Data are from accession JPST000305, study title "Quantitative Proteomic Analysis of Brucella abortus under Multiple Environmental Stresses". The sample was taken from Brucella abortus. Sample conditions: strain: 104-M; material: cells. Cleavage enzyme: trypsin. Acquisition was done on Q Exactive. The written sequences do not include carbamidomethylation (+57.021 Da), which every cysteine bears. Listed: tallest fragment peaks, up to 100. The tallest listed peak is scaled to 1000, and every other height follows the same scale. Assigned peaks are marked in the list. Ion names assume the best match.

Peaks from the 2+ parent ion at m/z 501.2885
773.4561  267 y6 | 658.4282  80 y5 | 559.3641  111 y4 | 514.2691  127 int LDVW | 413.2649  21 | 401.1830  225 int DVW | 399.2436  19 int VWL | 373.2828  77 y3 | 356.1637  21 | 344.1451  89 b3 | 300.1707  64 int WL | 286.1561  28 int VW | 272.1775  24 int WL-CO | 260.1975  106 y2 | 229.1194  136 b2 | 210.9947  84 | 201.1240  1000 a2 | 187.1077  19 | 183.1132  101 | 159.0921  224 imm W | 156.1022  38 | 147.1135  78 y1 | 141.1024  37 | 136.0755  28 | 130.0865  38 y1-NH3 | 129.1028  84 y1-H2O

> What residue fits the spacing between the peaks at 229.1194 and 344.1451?
Measured gap 115.0257 versus residue mass 115.0269: a match to aspartate (D).

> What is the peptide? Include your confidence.
DLDVWLLK, probability 99%

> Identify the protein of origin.
Peptidoglycan-binding protein, hypothetical (BruAb1_0779, Q57DY7), residues 360 to 367.

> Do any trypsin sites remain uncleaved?
None present.

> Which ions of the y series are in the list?
y1, y2, y3, y4, y5 and y6.

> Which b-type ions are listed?
b2 and b3.